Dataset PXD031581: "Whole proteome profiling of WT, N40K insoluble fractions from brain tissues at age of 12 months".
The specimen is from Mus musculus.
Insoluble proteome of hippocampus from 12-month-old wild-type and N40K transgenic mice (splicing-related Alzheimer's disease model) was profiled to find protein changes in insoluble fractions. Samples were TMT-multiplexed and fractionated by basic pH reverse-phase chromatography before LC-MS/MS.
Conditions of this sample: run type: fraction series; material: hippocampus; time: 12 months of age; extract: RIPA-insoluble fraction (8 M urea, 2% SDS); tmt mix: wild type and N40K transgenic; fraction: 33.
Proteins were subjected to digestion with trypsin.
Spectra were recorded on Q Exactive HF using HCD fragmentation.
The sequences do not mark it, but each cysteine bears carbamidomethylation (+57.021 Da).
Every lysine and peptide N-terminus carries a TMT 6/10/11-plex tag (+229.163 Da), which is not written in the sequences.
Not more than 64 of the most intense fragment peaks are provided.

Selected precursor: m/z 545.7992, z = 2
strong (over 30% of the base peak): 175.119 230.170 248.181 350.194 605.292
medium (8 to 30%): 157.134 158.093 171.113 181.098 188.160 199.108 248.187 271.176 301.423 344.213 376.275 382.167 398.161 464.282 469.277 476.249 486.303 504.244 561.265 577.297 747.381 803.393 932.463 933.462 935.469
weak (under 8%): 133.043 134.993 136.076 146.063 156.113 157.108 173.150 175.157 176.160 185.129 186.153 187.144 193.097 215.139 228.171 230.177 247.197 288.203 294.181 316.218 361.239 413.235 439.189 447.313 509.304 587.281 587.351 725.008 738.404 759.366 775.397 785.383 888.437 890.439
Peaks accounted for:
175.12,y1+ +R
288.20,y2+ +L
486.30,y4+ +PT
587.35,y5+ +T
294.18,y5++
747.38,y6+ +C
344.21,b1+ +N
504.24,b2+ +C
605.29,b3+ +T
803.39,b5+ +PT
157.11,y1-H2O+
158.09,y1-NH3+
271.18,y2-NH3+
469.28,y4-NH3+
587.28,b3-H2O+
785.38,b5-H2O+
316.22,a1+
476.25,a2+
577.30,a3+
775.40,a5+
133.04,imm(C(cam))
230.17,whole tag
Hits:
1. NCTPTLR, 0.98
PTMs: only the fixed ones
Molecular formula: C42[13C]4H80N13[15N]O14S
Matched intensity: 47%
Backbone bonds with an ion: 5 of 6
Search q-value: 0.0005
Organism: Mus musculus
Observed mass: 1089.584 Da
Order taken from the database: P4-T5